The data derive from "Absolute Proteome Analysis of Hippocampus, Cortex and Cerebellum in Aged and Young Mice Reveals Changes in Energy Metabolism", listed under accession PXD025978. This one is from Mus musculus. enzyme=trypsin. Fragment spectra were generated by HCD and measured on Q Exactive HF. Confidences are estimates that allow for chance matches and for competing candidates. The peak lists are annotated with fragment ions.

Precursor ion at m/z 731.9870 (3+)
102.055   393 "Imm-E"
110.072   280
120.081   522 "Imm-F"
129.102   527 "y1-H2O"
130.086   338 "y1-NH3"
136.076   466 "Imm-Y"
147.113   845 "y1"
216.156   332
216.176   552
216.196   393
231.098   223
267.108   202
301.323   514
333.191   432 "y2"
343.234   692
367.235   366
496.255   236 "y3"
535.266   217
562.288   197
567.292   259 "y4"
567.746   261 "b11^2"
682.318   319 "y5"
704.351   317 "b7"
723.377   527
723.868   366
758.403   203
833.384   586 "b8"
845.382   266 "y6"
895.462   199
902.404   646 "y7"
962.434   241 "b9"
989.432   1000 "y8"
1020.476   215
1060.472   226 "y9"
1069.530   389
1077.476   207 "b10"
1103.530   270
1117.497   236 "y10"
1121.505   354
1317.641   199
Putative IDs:
  FGRQTGGEEDGASGYDAYWK (prob. 0.99)
Modified residues: none | Error: -0.3 ppm | Explained intensity: 55% | Bonds covered: 13 of 19 | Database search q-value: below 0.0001 | From protein: Zinc finger protein 330 (Znf330, Q922H9) | Protein's organism: Mus musculus | Stretches of unproven order: F1-G7